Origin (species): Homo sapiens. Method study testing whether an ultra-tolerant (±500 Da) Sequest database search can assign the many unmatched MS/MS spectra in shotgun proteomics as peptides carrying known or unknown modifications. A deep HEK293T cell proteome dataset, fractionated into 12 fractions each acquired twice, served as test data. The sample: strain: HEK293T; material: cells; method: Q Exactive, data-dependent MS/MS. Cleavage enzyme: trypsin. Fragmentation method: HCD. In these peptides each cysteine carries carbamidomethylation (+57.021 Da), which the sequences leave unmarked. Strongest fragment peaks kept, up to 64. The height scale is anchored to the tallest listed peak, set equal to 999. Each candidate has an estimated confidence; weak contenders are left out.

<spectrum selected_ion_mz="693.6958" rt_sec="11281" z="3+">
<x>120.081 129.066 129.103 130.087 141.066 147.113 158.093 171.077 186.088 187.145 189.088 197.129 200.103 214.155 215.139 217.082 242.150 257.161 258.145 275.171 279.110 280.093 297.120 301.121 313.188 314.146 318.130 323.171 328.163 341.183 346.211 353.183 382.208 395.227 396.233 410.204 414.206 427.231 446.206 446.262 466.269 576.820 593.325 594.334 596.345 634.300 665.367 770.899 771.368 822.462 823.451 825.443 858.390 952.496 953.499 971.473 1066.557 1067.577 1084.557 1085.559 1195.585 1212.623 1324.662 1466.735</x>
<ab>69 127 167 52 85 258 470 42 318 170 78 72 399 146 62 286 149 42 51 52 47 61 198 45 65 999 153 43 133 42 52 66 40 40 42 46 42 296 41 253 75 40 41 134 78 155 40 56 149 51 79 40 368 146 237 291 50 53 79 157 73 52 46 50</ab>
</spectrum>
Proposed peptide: NAQLLGAAQQLLSHCQAQK (99%)
Mods: only the fixed ones | Formula: C87H147N29O28S | Theoretical neutral mass: 2078.0691 Da | Precursor mass error: -1.7 ppm | Explained intensity: 63% | Bonds covered: 12 of 18 | Protein: Histone-lysine N-methyltransferase, H3 lysine-79 specific (DOT1L, Q8TEK3) | Location: 522-540 | Species: Homo sapiens | Stretches of unproven order: N1-A2, L5-Q9, C15-Q16
Peak labels:
| m/z | ion |
|---|---|
| 147.113 | y1 |
| 275.171 | y2 |
| 346.211 | y3 |
| 634.300 | y5 |
| 771.368 | y6 |
| 858.390 | y7 |
| 971.473 | y8 |
| 1084.557 | y9 |
| 1212.623 | y10 |
| 186.088 | b2 |
| 314.146 | b3 |
| 427.231 | b4 |
| 129.103 | y1-H2O |
| 130.087 | y1-NH3 |
| 257.161 | y2-H2O |
| 258.145 | y2-NH3 |
| 1066.557 | y9-H2O |
| 1195.585 | y10-NH3 |
| 297.120 | b3-NH3 |
| 410.204 | b4-NH3 |
| 158.093 | a2 |
| 129.066 | int. GA |
| 200.103 | int. AQ |
| 214.155 | int. QL-CO |
| 242.150 | int. QL |
| 313.188 | int. AQL |
| 328.163 | int. AQQ |